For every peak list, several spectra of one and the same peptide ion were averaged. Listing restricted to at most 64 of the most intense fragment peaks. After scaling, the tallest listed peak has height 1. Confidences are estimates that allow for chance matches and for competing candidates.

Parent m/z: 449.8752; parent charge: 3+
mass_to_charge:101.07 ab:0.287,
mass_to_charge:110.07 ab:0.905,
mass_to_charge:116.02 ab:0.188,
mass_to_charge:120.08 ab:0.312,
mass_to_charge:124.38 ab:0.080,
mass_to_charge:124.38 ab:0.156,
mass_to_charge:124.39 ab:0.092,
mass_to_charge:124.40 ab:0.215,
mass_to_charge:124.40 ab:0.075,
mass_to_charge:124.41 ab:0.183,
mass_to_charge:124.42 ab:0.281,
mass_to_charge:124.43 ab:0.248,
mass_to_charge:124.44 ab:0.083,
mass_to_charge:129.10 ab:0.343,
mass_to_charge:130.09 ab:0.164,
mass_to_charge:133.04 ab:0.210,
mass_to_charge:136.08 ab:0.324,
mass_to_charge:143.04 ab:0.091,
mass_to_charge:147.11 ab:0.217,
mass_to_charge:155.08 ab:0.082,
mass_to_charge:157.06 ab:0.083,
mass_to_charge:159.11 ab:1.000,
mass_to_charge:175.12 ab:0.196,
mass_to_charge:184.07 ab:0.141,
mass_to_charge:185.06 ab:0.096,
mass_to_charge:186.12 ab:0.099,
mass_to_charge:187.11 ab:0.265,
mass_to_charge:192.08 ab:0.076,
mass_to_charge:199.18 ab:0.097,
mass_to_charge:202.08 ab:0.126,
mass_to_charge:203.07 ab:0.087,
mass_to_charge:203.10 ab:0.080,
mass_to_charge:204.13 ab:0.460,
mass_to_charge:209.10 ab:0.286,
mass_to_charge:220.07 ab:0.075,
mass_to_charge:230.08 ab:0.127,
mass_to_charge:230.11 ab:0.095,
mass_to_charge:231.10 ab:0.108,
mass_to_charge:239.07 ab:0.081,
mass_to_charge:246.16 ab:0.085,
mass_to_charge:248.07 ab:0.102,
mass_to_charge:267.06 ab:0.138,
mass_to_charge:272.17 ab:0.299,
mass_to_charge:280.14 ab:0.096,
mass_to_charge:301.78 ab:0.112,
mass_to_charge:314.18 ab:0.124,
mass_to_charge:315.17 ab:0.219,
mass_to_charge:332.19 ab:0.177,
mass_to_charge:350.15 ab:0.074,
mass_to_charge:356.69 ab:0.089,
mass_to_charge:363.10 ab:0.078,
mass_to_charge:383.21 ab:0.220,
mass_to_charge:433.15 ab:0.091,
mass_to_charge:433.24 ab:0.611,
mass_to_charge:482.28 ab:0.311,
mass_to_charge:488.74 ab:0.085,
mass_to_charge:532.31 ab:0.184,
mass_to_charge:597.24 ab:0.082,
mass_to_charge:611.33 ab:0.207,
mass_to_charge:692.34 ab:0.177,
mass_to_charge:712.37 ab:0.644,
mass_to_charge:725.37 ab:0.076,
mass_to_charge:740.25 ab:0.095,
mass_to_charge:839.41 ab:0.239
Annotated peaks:
  147.11 y(1)
  204.13 y(2)
  332.19 y(3)
  433.24 y(4)
  532.31 y(5)
  692.34 y(6)
  839.41 y(7)
  488.74 y(8)^2+
  230.08 b(2)
  129.10 y(1)-18
  130.09 y(1)-17
  186.12 y(2)-18
  187.11 y(2)-17
  314.18 y(3)-18
  315.17 y(3)-17
  202.08 a(2)
  280.14 internal AAH
  101.07 Imm-Q
  110.07 Imm-H
  120.08 Imm-F
  133.04 Imm-C(cam)
Likeliest peptide: NDAAHFC[Carbamidomethyl]VTQGK, probability 0.99
Modifications: carbamidomethylation on C7
Share of listed intensity explained: 43%
Order not fixed by the main ion series: N1-D2

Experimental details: The sample was taken from Escherichia coli. Fragmentation = HCD.